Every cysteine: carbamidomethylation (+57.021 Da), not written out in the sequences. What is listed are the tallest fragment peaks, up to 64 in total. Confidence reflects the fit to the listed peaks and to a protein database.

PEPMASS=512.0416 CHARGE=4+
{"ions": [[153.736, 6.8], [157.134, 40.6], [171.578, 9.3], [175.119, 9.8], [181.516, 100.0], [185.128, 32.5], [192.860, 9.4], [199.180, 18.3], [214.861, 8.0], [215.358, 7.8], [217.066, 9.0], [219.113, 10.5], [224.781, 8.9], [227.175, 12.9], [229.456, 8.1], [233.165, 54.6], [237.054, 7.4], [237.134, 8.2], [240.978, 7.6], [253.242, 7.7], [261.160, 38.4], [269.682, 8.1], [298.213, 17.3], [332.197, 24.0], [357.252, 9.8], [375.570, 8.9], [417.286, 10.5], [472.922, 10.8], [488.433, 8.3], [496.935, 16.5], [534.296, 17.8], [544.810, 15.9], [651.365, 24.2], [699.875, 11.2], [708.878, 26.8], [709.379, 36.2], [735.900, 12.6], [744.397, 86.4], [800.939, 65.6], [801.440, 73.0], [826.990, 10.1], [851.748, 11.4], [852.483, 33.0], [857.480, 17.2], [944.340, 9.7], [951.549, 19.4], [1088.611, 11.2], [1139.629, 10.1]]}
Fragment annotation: 175.12 -> y1, 852.48 -> y6, 951.55 -> y7, 1088.61 -> y8, 544.81 -> y8++, 651.37 -> y11++, 708.88 -> y12++, 472.92 -> y12+++, 744.40 -> y13++, 800.94 -> y14++, 534.30 -> y14+++, 857.48 -> y15++, 261.16 -> b2, 332.20 -> b3, 699.88 -> y12-H2O++, 233.17 -> a2, 157.13 -> int(AL-CO), 185.13 -> int(AL), 199.18 -> int(LL-CO), 219.11 -> int(FA), 227.18 -> int(LL), 237.13 -> int(VH), 298.21 -> int(ALL), 709.38 -> y12++ iso1, 801.44 -> y14++ iso1
Possible peptides: {"LFALLADGGVHVWQLHLR": "almost certain"}
Calculated mass: 2044.1370 Da
Intensity explained: 70%
Bond coverage: 10 of 17
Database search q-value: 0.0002
Source protein: Uncharacterized protein (CHLRE_02g085000v5, A0A2K3E0U1)
Location: 450-467
Precursor neutral mass: 2044.137 Da

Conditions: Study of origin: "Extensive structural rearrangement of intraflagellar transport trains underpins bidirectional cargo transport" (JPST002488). This sample is of Chlamydomonas reinhardtii origin. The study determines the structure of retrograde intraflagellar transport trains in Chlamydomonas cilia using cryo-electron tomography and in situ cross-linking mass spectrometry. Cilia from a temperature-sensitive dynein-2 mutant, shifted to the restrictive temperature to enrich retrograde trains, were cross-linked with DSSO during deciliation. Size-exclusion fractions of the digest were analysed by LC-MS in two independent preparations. Recorded for this sample: strain: CC-4422 (dhc1b-3, mt+); genotype: dhc1b-3 temperature-sensitive dynein-2 heavy chain mutant; material: cilia; treatment: 34 °C for 10 hours, in situ DSSO cross-linking; medium: Tris-acetate-phosphate (TAP); extract: DSSO cross-linked peptides, size exclusion chromatography fraction; fraction: SEC C4. Protease: trypsin. MS instrument: Orbitrap Eclipse.